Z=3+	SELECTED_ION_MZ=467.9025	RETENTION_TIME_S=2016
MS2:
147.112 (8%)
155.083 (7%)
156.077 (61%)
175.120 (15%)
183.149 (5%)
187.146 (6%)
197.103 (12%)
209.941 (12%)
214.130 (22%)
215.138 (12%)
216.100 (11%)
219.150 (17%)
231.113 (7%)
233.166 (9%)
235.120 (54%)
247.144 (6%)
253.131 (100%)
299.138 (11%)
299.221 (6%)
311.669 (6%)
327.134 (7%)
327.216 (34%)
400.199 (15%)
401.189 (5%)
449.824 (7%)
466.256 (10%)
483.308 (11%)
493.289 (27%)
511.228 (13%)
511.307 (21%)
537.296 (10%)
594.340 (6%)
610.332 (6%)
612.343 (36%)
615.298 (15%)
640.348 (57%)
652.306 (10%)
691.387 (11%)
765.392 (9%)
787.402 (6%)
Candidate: GRLPSEFSQFPH
Assignment confidence: very high
Mods: none
Chemical formula: C64H92N18O18
Calculated mass: 1400.6837 Da
Intensity explained: 69%
Cleavages seen: 8 of 11
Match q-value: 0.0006
Taxon: Homo sapiens
Order taken from the database: G1-R2, P4-S5, S8-Q9
Ions assigned: 156.077 [y1]; 197.103 [b2-NH3]; 214.130 [b2]; 216.100 [SQ internal]; 235.120 [y2-H2O]; 247.144 [b5-H2O++]; 253.131 [y2]; 299.138 [y5-H2O++]; 299.221 [a3]; 311.669 [b6-H2O++]; 327.216 [b3]; 400.199 [y3]; 483.308 [a5]; 493.289 [b5-H2O]; 511.228 [y4-NH3]; 511.307 [b5]; 615.298 [y5]; 640.348 [b6]; 787.402 [b7]

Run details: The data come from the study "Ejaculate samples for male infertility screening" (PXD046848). The specimen is from Homo sapiens. The sample: material: spermatozoa; clinical group: healthy normozoospermic fertile. Proteins were subjected to digestion with trypsin. Acquired on Q Exactive HF.